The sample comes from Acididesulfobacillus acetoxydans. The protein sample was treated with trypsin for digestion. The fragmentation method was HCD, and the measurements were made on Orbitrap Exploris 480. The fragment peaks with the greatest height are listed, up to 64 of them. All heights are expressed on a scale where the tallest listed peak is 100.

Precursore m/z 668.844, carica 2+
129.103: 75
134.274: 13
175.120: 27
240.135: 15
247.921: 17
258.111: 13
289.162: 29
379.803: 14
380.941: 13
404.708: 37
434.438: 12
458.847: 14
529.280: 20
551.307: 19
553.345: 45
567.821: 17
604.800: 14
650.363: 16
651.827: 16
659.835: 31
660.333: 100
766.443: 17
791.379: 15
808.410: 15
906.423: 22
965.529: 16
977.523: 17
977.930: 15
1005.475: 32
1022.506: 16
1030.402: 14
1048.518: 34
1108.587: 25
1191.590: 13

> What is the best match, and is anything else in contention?
KWVDYARENR 99%

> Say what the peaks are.
prec-17^2 (660.33), y6^2 (404.71), b8 (1048.52), y8-17 (1005.48), prec-18^2 (659.84), y2 (289.16), y1 (175.12), b4 (529.28), y8 (1022.51), y6 (808.41), y6-17 (791.38), y9^2 (604.80)

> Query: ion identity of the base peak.
The ion prec-17^2 gives the peak at m/z 660.333; it corresponds to the whole peptide after loss of ammonia.

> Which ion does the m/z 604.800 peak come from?
What appears at m/z 604.800 is y9^2, namely the last 9 residues (WVDYARENR), charge 2+.

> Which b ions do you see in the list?
b4 and b8.